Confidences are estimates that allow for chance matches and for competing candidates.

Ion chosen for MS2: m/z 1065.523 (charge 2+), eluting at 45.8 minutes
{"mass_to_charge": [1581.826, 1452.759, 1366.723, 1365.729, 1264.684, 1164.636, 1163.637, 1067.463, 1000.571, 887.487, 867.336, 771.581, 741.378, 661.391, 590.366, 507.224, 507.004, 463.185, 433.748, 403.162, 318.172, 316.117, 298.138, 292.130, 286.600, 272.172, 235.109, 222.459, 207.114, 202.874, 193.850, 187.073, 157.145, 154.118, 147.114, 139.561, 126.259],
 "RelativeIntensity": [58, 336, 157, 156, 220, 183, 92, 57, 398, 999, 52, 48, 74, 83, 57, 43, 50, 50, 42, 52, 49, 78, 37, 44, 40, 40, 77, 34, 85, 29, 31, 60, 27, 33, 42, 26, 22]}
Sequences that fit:
  SFGEEQSTTYLPEASGSVLK (prob. 99%)
Molecular formula: C93H144N22O35
Theoretical neutral mass: 2129.0164 Da
Matched intensity: 74%
Bonds covered: 10 of 19
Protein: Cell division cycle protein 20 homolog B (CDC20B, Q86Y33)
Taxon: Homo sapiens
Precursor neutral mass: 2129.031 Da
Order not fixed by the main ion series: S1-F2, E4-Q6, P12-E13, A14-L19
Annotated peaks: y1 = 147.114; int GE = 187.073; a2 = 207.114; b2 = 235.109; b3 = 292.130; int GEE = 316.117; b4-H2O = 403.162; int FGEE = 463.185; y7 = 661.391; y9 = 887.487; y10 = 1000.571; y11 = 1163.637; y12 = 1264.684; y13 = 1365.729; y13 isotope = 1366.723; y14 = 1452.759

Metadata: The sample originates from Homo sapiens. The spectra were recorded with HCD fragmentation.